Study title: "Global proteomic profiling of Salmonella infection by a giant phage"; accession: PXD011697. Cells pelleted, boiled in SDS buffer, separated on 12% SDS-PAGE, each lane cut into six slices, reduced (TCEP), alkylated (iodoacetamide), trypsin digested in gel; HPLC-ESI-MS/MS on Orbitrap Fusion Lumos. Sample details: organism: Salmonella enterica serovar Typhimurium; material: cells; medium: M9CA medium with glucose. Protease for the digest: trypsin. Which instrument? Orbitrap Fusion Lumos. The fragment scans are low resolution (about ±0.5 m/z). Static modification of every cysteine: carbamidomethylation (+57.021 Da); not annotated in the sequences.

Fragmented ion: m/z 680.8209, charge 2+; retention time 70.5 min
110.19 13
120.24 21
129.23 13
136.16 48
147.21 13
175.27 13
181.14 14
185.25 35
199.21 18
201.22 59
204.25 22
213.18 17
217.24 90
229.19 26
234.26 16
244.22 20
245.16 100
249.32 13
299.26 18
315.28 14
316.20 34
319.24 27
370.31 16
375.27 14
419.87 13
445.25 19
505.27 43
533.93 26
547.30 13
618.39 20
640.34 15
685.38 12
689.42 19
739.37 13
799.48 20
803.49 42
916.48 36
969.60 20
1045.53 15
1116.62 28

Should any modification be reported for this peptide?
No, none.

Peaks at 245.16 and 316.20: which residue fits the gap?
Delta = 71.04; match: alanine (A) (residue mass 71.04).

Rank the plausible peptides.
* DEAELNALWDGK, confident, 99%

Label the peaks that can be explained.
y1-H2O = 129.23 | y1 = 147.21 | y2 = 204.25 | a2 = 217.24 | b2 = 245.16 | b3 = 316.20 | y3 = 319.24 | b4 = 445.25 | y4 = 505.27 | y5 = 618.39 | y6 = 689.42 | y7 = 803.49 | y8 = 916.48 | y9 = 1045.53 | y10 = 1116.62